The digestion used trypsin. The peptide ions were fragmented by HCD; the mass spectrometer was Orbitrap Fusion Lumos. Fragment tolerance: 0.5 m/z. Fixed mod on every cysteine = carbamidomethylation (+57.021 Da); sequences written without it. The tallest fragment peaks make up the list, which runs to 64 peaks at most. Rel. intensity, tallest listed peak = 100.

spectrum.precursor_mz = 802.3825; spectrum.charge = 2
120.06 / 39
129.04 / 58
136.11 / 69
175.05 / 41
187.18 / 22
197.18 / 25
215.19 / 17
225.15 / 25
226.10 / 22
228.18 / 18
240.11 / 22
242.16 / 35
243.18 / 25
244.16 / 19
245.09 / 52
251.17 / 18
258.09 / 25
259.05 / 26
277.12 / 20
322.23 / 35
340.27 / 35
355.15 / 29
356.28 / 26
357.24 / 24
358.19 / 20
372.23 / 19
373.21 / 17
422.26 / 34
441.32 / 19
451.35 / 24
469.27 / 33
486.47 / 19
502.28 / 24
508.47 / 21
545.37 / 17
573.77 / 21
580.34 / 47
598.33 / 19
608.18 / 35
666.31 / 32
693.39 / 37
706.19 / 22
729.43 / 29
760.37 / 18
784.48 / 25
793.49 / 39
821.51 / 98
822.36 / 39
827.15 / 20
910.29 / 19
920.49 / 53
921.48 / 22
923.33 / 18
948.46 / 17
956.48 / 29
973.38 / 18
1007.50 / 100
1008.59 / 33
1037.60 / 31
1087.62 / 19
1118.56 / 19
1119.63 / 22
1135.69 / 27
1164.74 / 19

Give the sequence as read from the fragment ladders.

For precursor m/z 802.3825 and charge 2+: neutral mass 1602.750 Da.

y series, reading in from the C-terminus, initial value water plus a proton (19.018):
y1 175.05: +156.03 = R
y2 322.23: +147.18 = F
y3 451.35: +129.12 = E
y4 580.34: +128.99 = E
y5 693.39: +113.05 = L/I
y6 821.51: +128.12 = K/Q
y7 920.49: +98.98 = V
y8 1007.50: +87.01 = S
y9 1135.69: +128.19 = K/Q
What is left from the last y ion to MH+: 468.07 = unidentified residues

b ions: N-terminus first, starting mass one proton (1.007):
b2 225.15: +224.14 = maybe H + S; order not shown
b3 340.27: +115.12 = D
b4 469.27: +129.00 = E

From these steps alone: [224.14]DE(K/Q)SV(K/Q)LEEFR. Mass does not tell L from I, so L stands for either.

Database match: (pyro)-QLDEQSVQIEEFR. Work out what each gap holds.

The gap of 224.14 is (pyro)-QL, calculated 224.116.
The peptide's calculated mass is 1602.753 Da.

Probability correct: 99%
Marked peaks: {"y1 +R": 175.05, "y2 +F": 322.23, "y3 +E": 451.35, "y4 +E": 580.34, "y5 +I": 693.39, "y6 +Q": 821.51, "y7 +V": 920.49, "y8 +S": 1007.50, "y9 +Q": 1135.69, "b2 +(pyro)-QL": 225.15, "b3 +D": 340.27, "b4 +E": 469.27, "y9-NH3": 1118.56, "b6-H2O": 666.31, "a2": 197.18, "a4": 441.32, "parent-H2O++": 793.49, "immonium F": 120.06, "y6 13C": 822.36, "y7 13C": 921.48, "y8 13C": 1008.59}